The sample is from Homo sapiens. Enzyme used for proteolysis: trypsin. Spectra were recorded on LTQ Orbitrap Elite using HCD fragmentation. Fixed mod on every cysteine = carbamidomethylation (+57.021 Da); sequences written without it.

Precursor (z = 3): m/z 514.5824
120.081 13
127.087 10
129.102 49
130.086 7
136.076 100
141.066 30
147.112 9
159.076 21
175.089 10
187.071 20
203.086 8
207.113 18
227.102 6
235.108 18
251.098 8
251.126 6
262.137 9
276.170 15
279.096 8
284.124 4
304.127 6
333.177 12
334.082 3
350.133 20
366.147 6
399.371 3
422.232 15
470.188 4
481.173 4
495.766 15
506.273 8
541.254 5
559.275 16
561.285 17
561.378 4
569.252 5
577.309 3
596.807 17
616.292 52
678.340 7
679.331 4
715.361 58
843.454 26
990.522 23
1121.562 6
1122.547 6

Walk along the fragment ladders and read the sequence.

For precursor m/z 514.5824 and charge 3+: neutral mass 1540.725 Da.

y ladder from the C-terminus, baseline water + proton = 19.018:
y1 147.112: +128.094 = K
y2 262.137: +115.025 = D
y3 333.177: +71.040 = A
y5 559.275: +226.098 = tentatively E + P, order unknown
y6 616.292: +57.017 = G
y7 715.361: +99.069 = V
y8 843.454: +128.093 = K
y9 990.522: +147.068 = F
y10 1121.562: +131.040 = M
Difference between MH+ and the last y ion: 420.17 = a gap (residues unknown)

The b series goes from the N-terminus, and its starting value is a proton (1.007):
b? 187.071: +186.064 = tentatively W, or A + D, or E + G, order unknown
b? 350.133: +163.062 = Y

Given the precursor mass, the b ion at 350.133 and the y ion at 1121.562 break bonds that are 71.04 apart: A

Reading, N- to C-terminus: [186.064]YAMFKVG[226.098]ADK (unresolved stretches are given as masses).

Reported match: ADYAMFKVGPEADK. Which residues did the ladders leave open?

AD accounts for the 186.064 gap (calc. 186.064).
PE accounts for the 226.098 gap (calc. 226.095).
Whole peptide: calculated 1540.723 Da, measured 1540.725.

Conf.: 99%
Matched peaks:
mz,ion
120.081,immonium F
129.102,y1-H2O
130.086,y1-NH3
136.076,immonium Y
147.112,y1
159.076,a2
175.089,int(AM-CO)
187.071,b2
203.086,int(AM)
207.113,int(YA-CO)
227.102,int(PE)
235.108,int(YA)
262.137,y2
276.170,int(FK)
279.096,int(DY)
284.124,int(GPE)
333.177,y3
350.133,b3
366.147,int(YAM)
422.232,y8²⁺
481.173,int(DYAM)
495.766,y9²⁺
559.275,y5
561.285,y10²⁺
596.807,y11²⁺
616.292,y6
678.340,y12²⁺
715.361,y7
843.454,y8
990.522,y9
1121.562,y10